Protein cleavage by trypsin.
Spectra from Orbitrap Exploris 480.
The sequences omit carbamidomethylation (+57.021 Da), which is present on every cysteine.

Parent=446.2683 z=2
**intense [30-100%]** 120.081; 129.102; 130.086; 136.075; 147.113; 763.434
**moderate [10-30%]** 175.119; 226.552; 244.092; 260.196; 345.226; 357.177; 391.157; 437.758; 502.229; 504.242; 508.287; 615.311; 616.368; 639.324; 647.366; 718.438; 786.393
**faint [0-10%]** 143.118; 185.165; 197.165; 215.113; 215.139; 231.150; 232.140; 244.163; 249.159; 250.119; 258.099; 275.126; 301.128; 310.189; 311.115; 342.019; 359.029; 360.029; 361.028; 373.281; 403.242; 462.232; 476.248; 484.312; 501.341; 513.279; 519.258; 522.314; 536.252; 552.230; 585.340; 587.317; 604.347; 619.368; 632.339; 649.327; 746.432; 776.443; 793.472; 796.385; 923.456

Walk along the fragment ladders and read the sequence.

In neutral form, the 2+ precursor at m/z 446.2683 has a mass of 890.522 Da.

Starting from water plus a proton (19.018), the y series reads from the C-terminus:
y1 147.113: +128.095 = K
y2 260.196: +113.083 = L/I
y3 373.281: +113.085 = L/I
y4 501.341: +128.060 = Q
y5 616.368: +115.027 = D
y6 763.434: +147.066 = F
Going from the last y ion to the whole peptide (MH+): 128.10 = K

b-ion ladder, read starting at the N-terminus, from a single proton (1.007):
b? 519.258: +518.251 = an unread stretch
b? 632.339: +113.081 = L/I
Subtracting water and the last b ion from MH+: 241.18 = a gap that fits K + L/I (order open)

Matched peptide: KFDQLLK. Calculated mass: 890.523 Da. Note that the steps do not separate L from I.

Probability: 0.99
Explained peaks:
  120.081 imm. F
  129.102 y1-H2O
  130.086 y1-NH3
  147.113 y1
  260.196 y2
  357.177 DQL internal
  373.281 y3
  437.758 parent-NH3++
  484.312 y4-NH3
  501.341 y4
  502.229 b4-NH3
  504.242 FDQL internal
  519.258 b4
  604.347 a5
  615.311 b5-NH3
  616.368 y5
  632.339 b5
  763.434 y6
Likely also present: NYHHFMYIGR, charge 3, m/z 446.54; its peaks: y1 175.119, y2 232.140, y3 345.226, y4 508.287, b4 552.230, y5 639.324, y6 786.393, y7 923.456